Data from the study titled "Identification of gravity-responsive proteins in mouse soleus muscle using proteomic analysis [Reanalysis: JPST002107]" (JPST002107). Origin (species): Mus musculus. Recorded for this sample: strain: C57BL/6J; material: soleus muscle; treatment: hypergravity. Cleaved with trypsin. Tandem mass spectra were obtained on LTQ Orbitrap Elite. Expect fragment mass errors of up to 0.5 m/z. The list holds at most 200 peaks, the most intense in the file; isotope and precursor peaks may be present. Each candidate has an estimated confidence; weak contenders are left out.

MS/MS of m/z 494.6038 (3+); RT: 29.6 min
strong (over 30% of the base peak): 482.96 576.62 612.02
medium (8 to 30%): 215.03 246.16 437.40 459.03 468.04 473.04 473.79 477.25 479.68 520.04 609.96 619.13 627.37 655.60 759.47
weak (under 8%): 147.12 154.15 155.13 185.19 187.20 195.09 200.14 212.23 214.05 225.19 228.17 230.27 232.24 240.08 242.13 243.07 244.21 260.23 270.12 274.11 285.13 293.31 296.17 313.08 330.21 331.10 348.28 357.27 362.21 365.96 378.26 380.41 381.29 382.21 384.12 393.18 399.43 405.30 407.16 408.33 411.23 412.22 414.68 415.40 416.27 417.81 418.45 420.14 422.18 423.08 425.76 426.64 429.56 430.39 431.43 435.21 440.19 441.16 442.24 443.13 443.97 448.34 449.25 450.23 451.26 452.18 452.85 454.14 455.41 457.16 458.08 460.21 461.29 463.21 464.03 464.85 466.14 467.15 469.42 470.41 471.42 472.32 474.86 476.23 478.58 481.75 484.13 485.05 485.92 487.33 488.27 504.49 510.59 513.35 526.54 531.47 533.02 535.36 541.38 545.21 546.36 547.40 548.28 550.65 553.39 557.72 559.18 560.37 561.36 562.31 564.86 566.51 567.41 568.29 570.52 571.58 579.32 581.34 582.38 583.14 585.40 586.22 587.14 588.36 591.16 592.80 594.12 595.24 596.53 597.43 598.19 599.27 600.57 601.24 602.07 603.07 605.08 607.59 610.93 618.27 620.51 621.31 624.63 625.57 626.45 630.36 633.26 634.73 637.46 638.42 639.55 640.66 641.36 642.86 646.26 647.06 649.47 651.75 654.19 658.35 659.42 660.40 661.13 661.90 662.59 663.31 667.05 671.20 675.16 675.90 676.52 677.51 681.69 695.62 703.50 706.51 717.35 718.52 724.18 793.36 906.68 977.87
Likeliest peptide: [+57.0215]-DSALSTHKPIEVK [0.55] / D[+57.0215]SALSTHKPIEVK [0.30]
The doubt is over which residue is modified.
Observed mass: 1480.790 Da
Peak labels, taking the likeliest candidate:
246.16: y2
488.27: y4
585.40: y5
520.04: y9^2
576.62: y10^2
612.02: y11^2
655.60: y12^2
437.40: y12^3
260.23: b2
331.10: b3
619.13: b11^2
609.96: b11-18^2
586.22: y5 13C